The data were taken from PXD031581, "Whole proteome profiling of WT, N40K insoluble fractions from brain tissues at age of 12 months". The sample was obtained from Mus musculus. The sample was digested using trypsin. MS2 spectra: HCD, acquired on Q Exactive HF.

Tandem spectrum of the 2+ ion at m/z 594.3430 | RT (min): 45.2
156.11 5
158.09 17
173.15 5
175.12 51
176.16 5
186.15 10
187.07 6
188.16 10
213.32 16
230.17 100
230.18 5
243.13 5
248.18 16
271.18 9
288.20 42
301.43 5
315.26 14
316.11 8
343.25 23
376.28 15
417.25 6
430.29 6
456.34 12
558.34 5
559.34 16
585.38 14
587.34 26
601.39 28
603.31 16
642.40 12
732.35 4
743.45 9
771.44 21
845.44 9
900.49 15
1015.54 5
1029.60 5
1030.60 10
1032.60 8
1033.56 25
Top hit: (+229.16)-LLEGEEIR, 0.90
Mods: a TMT 6/10/11-plex tag on the N-terminus
Chemical formula: C49[13C]4H91N12[15N]O17
Error: -3.9 ppm
Cleavages seen: 7 of 7
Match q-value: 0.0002
Fragment matches:
175.12  y1
288.20  y2
417.25  y3
603.31  y5
732.35  y6
845.44  y7
343.25  b1
456.34  b2
585.38  b3
642.40  b4
771.44  b5
900.49  b6
158.09  y1-NH3
271.18  y2-NH3
315.26  a1
743.45  a5
187.07  int. EG
243.13  int. LE
316.11  int. EGE
230.17  intact tag